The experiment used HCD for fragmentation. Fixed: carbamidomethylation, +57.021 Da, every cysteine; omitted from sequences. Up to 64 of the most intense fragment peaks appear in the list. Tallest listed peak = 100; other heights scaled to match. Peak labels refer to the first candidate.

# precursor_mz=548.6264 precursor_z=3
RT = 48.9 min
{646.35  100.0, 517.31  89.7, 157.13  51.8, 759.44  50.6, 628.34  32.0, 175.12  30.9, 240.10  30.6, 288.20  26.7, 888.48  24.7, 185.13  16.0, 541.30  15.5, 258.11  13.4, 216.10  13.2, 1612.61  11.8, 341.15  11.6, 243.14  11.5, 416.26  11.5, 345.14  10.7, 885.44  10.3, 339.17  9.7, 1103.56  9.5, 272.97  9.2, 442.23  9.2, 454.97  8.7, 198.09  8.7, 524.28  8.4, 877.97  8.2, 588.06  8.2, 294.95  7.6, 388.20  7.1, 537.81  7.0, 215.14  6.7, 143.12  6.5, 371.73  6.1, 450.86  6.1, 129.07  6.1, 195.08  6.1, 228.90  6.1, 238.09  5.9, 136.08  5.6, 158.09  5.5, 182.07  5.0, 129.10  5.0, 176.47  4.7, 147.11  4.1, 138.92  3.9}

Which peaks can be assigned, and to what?
157.13 a2, 158.09 y1-NH3, 175.12 y1, 185.13 b2, 198.09 int SQ-H2O, 215.14 int LE-CO, 216.10 int SQ, 240.10 int EQ-H2O, 243.14 int LE, 258.11 int EQ, 288.20 y2, 345.14 int SQE, 416.26 y3, 442.23 b4, 517.31 y4, 524.28 b5-NH3, 541.30 b5, 628.34 b6, 646.35 y5, 759.44 y6, 885.44 b8, 888.48 y7, 1103.56 y9

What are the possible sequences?
1) ALEQVSQELETQLR [0.99]